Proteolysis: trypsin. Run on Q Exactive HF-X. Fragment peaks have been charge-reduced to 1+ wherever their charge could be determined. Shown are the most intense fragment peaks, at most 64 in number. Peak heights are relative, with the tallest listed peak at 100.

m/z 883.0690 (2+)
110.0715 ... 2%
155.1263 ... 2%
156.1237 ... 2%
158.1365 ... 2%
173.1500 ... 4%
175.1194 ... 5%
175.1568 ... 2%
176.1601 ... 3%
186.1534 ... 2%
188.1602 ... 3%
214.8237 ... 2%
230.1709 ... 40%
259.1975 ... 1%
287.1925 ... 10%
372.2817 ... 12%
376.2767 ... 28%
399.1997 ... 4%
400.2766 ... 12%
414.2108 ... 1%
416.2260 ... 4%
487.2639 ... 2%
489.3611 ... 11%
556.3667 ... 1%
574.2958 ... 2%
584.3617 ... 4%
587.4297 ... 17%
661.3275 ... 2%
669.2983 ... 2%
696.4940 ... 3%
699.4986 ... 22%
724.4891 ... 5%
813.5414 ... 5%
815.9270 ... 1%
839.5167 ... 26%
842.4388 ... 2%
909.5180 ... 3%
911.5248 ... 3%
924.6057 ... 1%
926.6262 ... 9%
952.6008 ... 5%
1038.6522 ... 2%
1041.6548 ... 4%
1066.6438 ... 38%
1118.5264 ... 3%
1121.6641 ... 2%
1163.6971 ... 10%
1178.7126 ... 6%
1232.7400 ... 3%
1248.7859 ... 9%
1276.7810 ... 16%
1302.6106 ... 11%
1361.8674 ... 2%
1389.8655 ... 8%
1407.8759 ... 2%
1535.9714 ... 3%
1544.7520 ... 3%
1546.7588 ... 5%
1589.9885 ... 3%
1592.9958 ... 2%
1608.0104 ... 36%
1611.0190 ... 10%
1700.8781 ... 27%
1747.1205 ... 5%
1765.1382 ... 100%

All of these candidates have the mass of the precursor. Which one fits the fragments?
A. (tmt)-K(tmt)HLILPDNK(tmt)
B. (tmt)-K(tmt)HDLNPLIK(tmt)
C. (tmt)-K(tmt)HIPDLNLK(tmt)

Pick B, (tmt)-K(tmt)HDLNPLIK(tmt).

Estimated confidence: very high
Marked peaks:
376.2767,y1
489.3611,y2
699.4986,y4
813.5414,y5
926.6262,y6
1041.6548,y7
1178.7126,y8
587.4297,b1
724.4891,b2
839.5167,b3
952.6008,b4
1066.6438,b5
1163.6971,b6
1276.7810,b7
1389.8655,b8
696.4940,a2
924.6057,a4
1038.6522,a5
1248.7859,a7
1361.8674,a8
1765.1382,precursor
110.0715,Imm-H
230.1709,whole tag